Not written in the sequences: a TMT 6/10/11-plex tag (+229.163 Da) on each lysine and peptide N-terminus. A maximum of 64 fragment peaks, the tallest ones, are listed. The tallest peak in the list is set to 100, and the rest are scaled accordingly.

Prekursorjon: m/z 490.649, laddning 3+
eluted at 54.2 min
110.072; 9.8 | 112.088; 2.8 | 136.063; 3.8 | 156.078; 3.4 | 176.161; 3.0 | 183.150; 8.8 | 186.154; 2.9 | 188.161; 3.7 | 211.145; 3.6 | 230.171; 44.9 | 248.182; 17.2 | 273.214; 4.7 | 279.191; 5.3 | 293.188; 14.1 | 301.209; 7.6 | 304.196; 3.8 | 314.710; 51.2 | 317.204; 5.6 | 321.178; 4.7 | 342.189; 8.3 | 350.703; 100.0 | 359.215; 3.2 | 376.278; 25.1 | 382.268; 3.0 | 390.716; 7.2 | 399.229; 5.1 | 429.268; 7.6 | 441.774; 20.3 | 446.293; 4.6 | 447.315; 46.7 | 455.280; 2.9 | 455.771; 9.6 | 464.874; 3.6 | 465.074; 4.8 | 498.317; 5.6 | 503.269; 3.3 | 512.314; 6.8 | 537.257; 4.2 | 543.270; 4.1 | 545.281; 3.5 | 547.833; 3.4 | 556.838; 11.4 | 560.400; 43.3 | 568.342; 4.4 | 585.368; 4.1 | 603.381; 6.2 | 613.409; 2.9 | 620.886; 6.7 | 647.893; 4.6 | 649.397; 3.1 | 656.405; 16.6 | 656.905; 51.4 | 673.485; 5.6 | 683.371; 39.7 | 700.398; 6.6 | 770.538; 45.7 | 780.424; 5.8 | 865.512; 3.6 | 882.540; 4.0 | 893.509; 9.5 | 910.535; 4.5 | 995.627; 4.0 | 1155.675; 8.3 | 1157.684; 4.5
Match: AQRDPIIAK, 99%
Modified residues: only the fixed ones
Theoretical neutral mass: 1468.9131 Da
Cleavages seen: 8 of 8
Protein match: DNA-dependent protein kinase catalytic subunit (PRKDC, P78527)
Position in protein: 2798-2806
Neutral mass: 1468.925 Da
Termini: one end was not made by the enzyme
Stretches of unproven order: none
Assignments:
110.072; 9.8 ? | 112.088; 2.8 immonium R-NH3 | 136.063; 3.8 ? | 156.078; 3.4 ? | 176.161; 3.0 ? | 183.150; 8.8 internal PI-CO | 186.154; 2.9 ? | 188.161; 3.7 ? | 211.145; 3.6 internal PI | 230.171; 44.9 intact tag | 248.182; 17.2 ? | 273.214; 4.7 a1+ | 279.191; 5.3 ? | 293.188; 14.1 b3++ | 301.209; 7.6 b1+ | 304.196; 3.8 ? | 314.710; 51.2 ? | 317.204; 5.6 ? | 321.178; 4.7 ? | 342.189; 8.3 b4-NH3++ | 350.703; 100.0 b4++ | 359.215; 3.2 ? | 376.278; 25.1 y1+ | 382.268; 3.0 ? | 390.716; 7.2 b5-NH3++ | 399.229; 5.1 b5++ | 429.268; 7.6 b2+ | 441.774; 20.3 ? | 446.293; 4.6 ? | 447.315; 46.7 y2+ | 455.280; 2.9 ? | 455.771; 9.6 b6++ | 464.874; 3.6 ? | 465.074; 4.8 ? | 498.317; 5.6 ? | 503.269; 3.3 ? | 512.314; 6.8 b7++ | 537.257; 4.2 ? | 543.270; 4.1 ? | 545.281; 3.5 ? | 547.833; 3.4 b8++ | 556.838; 11.4 ? | 560.400; 43.3 y3+ | 568.342; 4.4 b3-NH3+ | 585.368; 4.1 b3+ | 603.381; 6.2 ? | 613.409; 2.9 ? | 620.886; 6.7 ? | 647.893; 4.6 ? | 649.397; 3.1 ? | 656.405; 16.6 ? | 656.905; 51.4 ? | 673.485; 5.6 y4+ | 683.371; 39.7 b4-NH3+ | 700.398; 6.6 b4+ | 770.538; 45.7 y5+ | 780.424; 5.8 b5-NH3+ | 865.512; 3.6 ? | 882.540; 4.0 a6+ | 893.509; 9.5 b6-NH3+ | 910.535; 4.5 b6+ | 995.627; 4.0 ? | 1155.675; 8.3 ? | 1157.684; 4.5 ?

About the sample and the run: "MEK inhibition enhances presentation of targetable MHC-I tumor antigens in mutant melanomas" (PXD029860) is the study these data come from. Sample source (organism): Homo sapiens. The sample: strain: SK-MEL-28; material: melanoma cells. Digested with trypsin. For these measurements the instrument was Orbitrap Exploris 480 and fragmentation was done by HCD.